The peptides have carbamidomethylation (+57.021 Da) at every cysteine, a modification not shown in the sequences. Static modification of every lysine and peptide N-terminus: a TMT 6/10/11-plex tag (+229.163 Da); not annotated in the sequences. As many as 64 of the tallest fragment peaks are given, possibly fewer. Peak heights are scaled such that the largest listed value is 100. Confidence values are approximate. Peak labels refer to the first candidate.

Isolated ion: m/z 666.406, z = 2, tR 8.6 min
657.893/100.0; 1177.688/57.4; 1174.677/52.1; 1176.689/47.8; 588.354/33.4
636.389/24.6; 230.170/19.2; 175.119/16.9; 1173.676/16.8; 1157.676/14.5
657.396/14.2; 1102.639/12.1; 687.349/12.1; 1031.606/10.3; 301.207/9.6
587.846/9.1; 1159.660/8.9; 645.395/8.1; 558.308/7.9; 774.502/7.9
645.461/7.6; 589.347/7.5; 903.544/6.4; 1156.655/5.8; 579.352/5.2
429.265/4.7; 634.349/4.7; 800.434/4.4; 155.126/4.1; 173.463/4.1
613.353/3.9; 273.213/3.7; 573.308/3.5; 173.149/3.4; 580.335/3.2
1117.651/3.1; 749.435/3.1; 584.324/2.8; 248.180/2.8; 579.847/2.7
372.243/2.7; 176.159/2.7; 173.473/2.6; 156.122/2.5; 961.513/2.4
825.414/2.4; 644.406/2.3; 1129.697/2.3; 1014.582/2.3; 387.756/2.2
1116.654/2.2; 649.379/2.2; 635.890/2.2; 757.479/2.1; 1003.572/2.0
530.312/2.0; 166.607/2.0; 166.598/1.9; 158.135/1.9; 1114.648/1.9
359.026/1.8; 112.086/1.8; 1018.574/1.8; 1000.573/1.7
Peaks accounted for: y1 at 175.119 | y3 at 645.461 | y4 at 774.502 | y4++ at 387.756 | y5 at 903.544 | y6 at 1031.606 | b1 at 301.207 | b2 at 429.265 | b3 at 558.308 | b4 at 687.349 | b5 at 800.434 | b6++ at 579.352 | y4-NH3 at 757.479 | y6-NH3 at 1014.582 | a1 at 273.213 | a3 at 530.312 | precursor-H2O++ at 657.396 | precursor-NH3++ at 657.893 | R-NH3 immonium at 112.086 | whole tag at 230.170
Sequences that fit: {"AQEEIKR": 0.99}
Calculated monoisotopic mass: 1330.7974 Da; Intensity explained: 39%; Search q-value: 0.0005; Taxon: Chaetomium thermophilum

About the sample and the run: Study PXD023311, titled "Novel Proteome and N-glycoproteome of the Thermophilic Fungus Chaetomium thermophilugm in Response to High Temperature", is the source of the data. The sample analysed here came from Thermochaetoides thermophila. Digestion of the proteins employed trypsin. Mass spectrometer Q Exactive Plus, fragmentation HCD.